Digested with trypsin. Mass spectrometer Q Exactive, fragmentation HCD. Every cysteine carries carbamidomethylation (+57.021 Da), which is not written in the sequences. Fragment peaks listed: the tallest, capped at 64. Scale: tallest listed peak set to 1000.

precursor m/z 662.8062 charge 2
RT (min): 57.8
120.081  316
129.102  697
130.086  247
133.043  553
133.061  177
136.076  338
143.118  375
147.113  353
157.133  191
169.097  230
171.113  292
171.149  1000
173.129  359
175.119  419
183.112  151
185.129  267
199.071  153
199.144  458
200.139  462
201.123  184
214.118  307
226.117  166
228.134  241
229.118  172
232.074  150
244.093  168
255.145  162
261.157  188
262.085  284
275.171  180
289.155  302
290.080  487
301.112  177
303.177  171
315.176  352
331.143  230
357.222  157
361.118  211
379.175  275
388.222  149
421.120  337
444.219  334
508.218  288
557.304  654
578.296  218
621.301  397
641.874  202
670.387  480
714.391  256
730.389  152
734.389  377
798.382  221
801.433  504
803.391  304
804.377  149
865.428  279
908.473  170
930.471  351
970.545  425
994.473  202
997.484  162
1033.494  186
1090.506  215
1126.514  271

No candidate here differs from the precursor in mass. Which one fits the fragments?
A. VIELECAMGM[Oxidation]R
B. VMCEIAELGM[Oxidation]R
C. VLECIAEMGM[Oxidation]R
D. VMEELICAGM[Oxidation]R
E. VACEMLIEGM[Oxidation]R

Selected: E, VACEMLIEGM[Oxidation]R.

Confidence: almost certain
Fragment annotation:
y1+: 175.119
y3+: 379.175
y4+: 508.218
y5+: 621.301
y6+: 734.389
y7+: 865.428
y8+: 994.473
b2+: 171.113
b3+: 331.143
y3-CH4SO+: 315.176
y4-CH4SO+: 444.219
y5-CH4SO+: 557.304
y6-CH4SO+: 670.387
y7-CH4SO+: 801.433
y8-CH4SO+: 930.471
y9-CH4SO+: 1090.506
a2+: 143.118
immonium C(cam): 133.043